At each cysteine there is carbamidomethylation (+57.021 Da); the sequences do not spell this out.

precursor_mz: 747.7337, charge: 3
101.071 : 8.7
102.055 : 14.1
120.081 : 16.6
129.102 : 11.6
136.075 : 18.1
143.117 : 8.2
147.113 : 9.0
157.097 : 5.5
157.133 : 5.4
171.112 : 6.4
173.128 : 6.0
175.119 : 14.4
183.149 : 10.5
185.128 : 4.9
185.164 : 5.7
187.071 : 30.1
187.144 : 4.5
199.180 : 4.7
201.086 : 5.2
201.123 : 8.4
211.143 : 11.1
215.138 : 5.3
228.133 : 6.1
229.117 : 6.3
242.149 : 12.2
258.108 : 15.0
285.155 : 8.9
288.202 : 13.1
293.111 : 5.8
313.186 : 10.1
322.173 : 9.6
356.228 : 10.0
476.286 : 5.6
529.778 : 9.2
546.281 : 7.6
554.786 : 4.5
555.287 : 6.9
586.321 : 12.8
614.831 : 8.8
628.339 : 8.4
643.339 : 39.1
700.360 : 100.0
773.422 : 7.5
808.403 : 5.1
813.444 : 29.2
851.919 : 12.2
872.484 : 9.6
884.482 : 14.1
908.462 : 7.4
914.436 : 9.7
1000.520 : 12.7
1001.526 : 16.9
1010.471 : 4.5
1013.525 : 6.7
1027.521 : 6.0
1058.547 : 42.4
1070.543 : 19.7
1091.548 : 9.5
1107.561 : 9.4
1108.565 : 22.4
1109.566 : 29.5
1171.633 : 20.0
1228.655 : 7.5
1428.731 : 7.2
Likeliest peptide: LPPPAPAEVEGIGEALGPEELR, confident, 98%
Mods: none | Elemental formula: C100H161N25O33 | Theoretical neutral mass: 2240.1689 Da | Protein match: Meiotic recombination protein REC8 homolog (REC8, O95072) | Stretches of unproven order: L1-P2, P3-A5, P6-E8
Peak annotations: {"immonium E": 102.055, "GI-CO internal": 143.117, "AL-CO internal": 157.133, "GI internal": 171.112, "y1": 175.119, "a2": 183.149, "AL internal": 185.128, "EG internal": 187.071, "AE internal": 201.086, "EV-CO internal": 201.123, "b2": 211.143, "GIG internal": 228.133, "EV internal": 229.117, "ALG internal": 242.149, "GEA internal": 258.108, "y2": 288.202, "y5++": 322.173, "b5": 476.286, "y4": 546.281, "y5": 643.339, "y6": 700.360, "b8": 773.422, "y7": 813.444, "b9": 872.484, "y8": 884.482, "b10": 1001.526, "y9": 1013.525, "b11": 1058.547, "y10": 1070.543, "b12": 1171.633, "b13": 1228.655, "b15": 1428.731}

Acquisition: The sample was sourced from Homo sapiens. Digestion was done with trypsin. Acquired with HCD fragmentation.